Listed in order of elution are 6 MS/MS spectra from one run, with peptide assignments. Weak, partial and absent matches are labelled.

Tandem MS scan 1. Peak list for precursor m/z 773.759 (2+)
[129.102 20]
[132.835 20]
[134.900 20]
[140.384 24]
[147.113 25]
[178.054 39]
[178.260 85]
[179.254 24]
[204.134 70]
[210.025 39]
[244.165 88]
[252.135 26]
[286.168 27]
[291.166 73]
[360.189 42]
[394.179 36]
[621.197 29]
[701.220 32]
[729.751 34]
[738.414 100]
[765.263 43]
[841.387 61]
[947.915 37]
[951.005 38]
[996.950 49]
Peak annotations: -
Proposed peptide: unknown

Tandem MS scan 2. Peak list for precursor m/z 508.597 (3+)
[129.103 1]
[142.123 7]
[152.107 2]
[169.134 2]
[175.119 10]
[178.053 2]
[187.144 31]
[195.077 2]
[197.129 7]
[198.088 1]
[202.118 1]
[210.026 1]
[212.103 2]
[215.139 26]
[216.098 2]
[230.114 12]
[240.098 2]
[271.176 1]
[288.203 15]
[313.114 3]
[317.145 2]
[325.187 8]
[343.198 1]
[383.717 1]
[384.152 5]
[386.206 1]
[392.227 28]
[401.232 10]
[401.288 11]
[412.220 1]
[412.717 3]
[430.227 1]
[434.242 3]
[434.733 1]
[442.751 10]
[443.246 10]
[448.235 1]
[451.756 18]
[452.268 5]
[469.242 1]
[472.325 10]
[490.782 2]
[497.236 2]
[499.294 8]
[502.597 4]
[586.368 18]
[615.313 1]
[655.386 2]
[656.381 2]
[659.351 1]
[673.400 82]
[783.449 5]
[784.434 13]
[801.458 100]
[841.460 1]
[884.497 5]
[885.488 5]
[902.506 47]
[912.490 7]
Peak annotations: -
Proposed peptide: no reliable match
Several fragments fit a peptide of similar m/z: ITQSNAILR (2+, m/z 508.30): y1 175.119, b2 215.139, y2 288.203, b3 343.198, y3 401.288, b4 430.227, y4 472.325, y5 586.368, b6 615.313, y6 673.400, y7 801.458, y8 902.506

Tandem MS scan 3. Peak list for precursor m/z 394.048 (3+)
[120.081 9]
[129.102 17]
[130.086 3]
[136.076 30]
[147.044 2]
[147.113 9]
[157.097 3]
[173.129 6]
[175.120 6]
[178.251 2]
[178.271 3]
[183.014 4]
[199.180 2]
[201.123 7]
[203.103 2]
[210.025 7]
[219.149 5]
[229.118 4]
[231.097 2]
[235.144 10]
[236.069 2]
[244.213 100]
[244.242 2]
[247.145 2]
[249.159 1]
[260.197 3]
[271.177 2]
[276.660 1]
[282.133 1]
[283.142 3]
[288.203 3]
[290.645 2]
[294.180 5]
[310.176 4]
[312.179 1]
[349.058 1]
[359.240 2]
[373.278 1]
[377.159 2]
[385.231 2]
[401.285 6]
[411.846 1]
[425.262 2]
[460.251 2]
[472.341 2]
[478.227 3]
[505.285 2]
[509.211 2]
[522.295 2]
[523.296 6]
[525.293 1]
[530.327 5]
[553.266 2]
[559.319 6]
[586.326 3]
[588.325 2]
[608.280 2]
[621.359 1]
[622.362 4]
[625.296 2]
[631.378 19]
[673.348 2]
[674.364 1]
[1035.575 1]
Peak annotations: -
Proposed peptide: no peptide assigned

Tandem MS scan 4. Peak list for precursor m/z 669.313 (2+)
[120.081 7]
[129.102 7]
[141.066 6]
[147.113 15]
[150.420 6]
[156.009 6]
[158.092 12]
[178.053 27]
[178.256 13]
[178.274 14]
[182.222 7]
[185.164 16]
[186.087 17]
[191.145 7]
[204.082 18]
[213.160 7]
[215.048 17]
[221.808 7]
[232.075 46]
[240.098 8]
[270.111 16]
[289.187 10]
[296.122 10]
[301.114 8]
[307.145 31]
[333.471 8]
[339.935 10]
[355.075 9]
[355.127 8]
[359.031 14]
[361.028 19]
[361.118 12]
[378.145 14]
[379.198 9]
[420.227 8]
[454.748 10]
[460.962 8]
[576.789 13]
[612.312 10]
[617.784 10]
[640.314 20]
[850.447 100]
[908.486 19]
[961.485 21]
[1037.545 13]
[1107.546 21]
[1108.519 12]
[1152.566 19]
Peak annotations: -
Proposed peptide: no reliable match

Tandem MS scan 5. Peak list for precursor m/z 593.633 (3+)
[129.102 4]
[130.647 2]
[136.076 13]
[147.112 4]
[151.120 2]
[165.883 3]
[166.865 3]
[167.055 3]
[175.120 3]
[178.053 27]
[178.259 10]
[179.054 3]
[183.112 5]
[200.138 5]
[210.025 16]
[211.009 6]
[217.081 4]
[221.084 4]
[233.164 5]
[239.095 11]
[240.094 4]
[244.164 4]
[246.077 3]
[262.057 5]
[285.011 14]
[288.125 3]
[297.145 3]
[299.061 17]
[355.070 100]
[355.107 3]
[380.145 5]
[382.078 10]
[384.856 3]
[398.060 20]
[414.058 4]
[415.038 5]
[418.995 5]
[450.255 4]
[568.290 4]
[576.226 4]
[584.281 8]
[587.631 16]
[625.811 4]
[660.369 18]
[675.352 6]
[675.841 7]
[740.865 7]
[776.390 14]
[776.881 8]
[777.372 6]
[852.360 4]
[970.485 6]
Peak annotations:
mz,ion
147.112,y1
568.290,y9^2
625.811,y10^2
675.352,y11^2
740.865,y12^2
776.390,y13^2
129.102,y1-18
200.138,a2
587.631,precursor-18^3
136.076,Y immonium
Proposed peptide: QVAMVDRWPETGYVK (confidence 0.90)
Theoretical neutral mass: 1777.8821 Da
From protein: Meiosis-expressed gene 1 protein (Meig1, Q61845)
Protein's organism: Mus musculus

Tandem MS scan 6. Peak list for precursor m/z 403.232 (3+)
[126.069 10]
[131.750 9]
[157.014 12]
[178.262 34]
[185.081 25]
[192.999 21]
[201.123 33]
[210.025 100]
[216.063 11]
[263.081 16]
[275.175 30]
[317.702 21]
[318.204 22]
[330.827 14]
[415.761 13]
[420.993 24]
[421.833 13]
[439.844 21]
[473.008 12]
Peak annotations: -
Proposed peptide: unidentified

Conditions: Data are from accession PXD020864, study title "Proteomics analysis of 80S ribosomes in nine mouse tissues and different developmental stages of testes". The sample comes from Mus musculus. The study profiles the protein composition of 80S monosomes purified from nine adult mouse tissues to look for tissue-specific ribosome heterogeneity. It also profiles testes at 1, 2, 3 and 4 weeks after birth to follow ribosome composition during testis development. Cleaved with trypsin. Peptides were fragmented with HCD and the spectra were recorded on Orbitrap Fusion Lumos.